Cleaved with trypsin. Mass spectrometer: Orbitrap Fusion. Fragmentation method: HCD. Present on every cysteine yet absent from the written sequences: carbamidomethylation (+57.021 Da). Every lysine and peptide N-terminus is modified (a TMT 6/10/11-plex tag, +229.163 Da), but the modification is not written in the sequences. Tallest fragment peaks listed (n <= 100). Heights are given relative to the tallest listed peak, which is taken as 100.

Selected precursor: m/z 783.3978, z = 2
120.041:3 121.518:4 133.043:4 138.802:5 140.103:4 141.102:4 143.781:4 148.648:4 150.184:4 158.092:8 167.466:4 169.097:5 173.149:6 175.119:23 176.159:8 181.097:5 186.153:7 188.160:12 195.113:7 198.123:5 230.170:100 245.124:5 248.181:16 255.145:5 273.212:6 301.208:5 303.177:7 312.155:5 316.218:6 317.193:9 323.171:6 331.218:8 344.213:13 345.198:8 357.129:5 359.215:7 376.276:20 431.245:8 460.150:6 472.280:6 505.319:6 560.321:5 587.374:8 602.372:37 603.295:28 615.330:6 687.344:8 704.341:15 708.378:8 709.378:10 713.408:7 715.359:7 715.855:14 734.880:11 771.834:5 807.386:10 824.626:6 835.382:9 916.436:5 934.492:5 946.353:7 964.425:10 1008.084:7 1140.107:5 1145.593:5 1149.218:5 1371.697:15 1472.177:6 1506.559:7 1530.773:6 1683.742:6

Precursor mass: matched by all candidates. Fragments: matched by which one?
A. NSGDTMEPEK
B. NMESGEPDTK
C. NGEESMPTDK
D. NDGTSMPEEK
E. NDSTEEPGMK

A.

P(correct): 99%
Labelled peaks: {"tag ion": 230.17, "a1": 316.22, "b1": 344.21, "y1": 376.28, "b2": 431.25, "y2": 505.32, "y3": 602.37, "b4": 603.30, "b5": 704.34, "y4-H2O": 713.41, "a6": 807.39, "b6": 835.38, "b7": 964.43}